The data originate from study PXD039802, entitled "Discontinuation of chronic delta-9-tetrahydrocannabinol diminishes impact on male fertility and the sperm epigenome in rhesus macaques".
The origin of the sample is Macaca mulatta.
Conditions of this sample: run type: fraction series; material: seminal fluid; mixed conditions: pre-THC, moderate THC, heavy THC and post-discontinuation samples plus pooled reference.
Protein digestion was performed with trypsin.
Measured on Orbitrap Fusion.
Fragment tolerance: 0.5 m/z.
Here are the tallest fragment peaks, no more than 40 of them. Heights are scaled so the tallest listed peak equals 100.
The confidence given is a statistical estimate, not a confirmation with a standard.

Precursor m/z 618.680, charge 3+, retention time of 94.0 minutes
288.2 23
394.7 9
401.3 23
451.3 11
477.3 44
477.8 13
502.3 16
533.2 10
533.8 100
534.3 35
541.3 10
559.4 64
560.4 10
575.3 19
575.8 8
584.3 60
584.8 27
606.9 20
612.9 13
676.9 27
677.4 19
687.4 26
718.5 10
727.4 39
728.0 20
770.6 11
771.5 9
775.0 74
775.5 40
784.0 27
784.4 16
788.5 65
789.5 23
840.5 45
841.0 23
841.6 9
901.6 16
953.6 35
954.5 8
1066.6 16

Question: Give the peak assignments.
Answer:
ion	m/z
y2 +LR	288.2
y3 +I	401.3
y4 +T	502.3
y5 +G	559.4
y6 +Q	687.4
y7 +T	788.5
y7++	394.7
y8 +I	901.6
y8++	451.3
b6	953.6
b6++	477.3
b7 +I	1066.6
b7++	533.8
b8++ +T	584.3
b10++ +QG	676.9
b11++ +T	727.4
b12++ +I	784.0
y5-H2O	541.3
b8-H2O++	575.3
b11-H2O++	718.5
b12-H2O++	775.0
b13++ or b5	840.5
p-H2O+++	612.9
y5 iso1	560.4
y7 iso1	789.5
b6 iso1	954.5

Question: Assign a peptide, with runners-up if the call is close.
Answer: [TMTpro]-EGYADLITQGTILR (0.99)

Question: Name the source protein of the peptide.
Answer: Phospholipid-transporting ATPase (ATP8B3, A0A1D5QUF3), residues 1264 to 1277 (other genes whose proteins hold it: 1).